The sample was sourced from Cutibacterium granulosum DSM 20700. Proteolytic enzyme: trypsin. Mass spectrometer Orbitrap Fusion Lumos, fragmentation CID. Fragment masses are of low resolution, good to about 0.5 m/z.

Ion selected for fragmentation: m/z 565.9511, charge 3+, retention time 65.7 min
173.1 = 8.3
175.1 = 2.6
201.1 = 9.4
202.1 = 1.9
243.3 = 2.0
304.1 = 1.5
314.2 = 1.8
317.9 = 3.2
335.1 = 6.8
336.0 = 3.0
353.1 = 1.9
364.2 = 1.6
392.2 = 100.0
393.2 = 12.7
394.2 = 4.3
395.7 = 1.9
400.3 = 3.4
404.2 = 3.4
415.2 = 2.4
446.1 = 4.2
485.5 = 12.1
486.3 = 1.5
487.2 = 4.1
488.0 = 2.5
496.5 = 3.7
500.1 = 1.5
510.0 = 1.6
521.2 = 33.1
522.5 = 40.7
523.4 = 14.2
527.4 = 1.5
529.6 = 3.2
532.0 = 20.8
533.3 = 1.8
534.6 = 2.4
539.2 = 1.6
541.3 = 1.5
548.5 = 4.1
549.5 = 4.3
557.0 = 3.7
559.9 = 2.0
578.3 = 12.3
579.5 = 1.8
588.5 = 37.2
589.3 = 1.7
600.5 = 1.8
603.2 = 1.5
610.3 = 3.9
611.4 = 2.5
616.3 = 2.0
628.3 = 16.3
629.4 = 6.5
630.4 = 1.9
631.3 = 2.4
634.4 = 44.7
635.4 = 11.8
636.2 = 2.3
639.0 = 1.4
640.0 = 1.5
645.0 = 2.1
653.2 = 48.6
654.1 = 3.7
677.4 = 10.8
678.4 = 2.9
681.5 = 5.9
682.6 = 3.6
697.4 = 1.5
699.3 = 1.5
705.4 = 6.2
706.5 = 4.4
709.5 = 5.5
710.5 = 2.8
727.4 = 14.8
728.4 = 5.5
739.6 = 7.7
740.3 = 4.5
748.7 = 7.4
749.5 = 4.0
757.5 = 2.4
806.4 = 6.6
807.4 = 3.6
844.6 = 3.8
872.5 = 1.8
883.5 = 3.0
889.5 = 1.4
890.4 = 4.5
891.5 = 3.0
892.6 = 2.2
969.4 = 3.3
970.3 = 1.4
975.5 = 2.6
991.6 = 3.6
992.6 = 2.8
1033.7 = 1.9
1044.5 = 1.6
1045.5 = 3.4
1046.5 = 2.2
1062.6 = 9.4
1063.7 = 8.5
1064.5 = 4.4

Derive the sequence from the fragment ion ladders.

Charge 3+ and m/z 565.9511 put the neutral mass of the precursor at 1694.831 Da.

y-ion ladder, read starting at the C-terminus, from H2O plus a proton (19.018):
y1 175.1: +156.1 = R
y2 335.1: +160.0 = C(+57.02)
y3 392.2: +57.1 = G
y4 521.2: +129.0 = E
y5 634.4: +113.2 = L/I
y6 705.4: +71.0 = A
y7 806.4: +101.0 = T
y8 969.4: +163.0 = Y
Final y -> MH+: 726.4 = a gap, not read here

b-ion series, N-terminus onward, starting at 1.007 (a proton):
b2 201.1: +200.1 = a gap that could be A + E, or L/I + S, or T + V
b4 400.3: +199.2 = a gap that could be A + K/Q
b6 628.3: +228.0 = a gap that could be D + L/I, or E + V, or M + P, or N + N
b7 727.4: +99.1 = V
b8 890.4: +163.0 = Y
b9 991.6: +101.2 = T
b10 1062.6: +71.0 = A

These steps get as far as [gap 200.1][gap 199.2][gap 228.0]VYTALEGC(cam)R, leaving the gaps open. Mass does not tell L from I, so L stands for either.

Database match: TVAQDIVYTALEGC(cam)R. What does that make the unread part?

200.1: TV, 200.116 by calculation
199.2: AQ, 199.096 by calculation
228.0: DI, 228.111 by calculation
Its calculated mass is 1694.830 Da, and the precursor gives 1694.831.

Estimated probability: 99%
Assigned peaks:
173.1: a2+
175.1: y1+
201.1: b2+
335.1: y2+
392.2: y3+
393.2: y3+ iso1
400.3: b4+
485.5: y8++
521.2: y4+
532.0: b10++
588.5: b11++
628.3: b6+
629.4: b6+ iso1
634.4: y5+
635.4: y5+ iso1
653.2: b12++
681.5: b13++
705.4: y6+
727.4: b7+
728.4: b7+ iso1
806.4: y7+
807.4: y7+ iso1
890.4: b8+
891.5: b8+ iso1
969.4: y8+
970.3: y8+ iso1
991.6: b9+
992.6: b9+ iso1
1062.6: b10+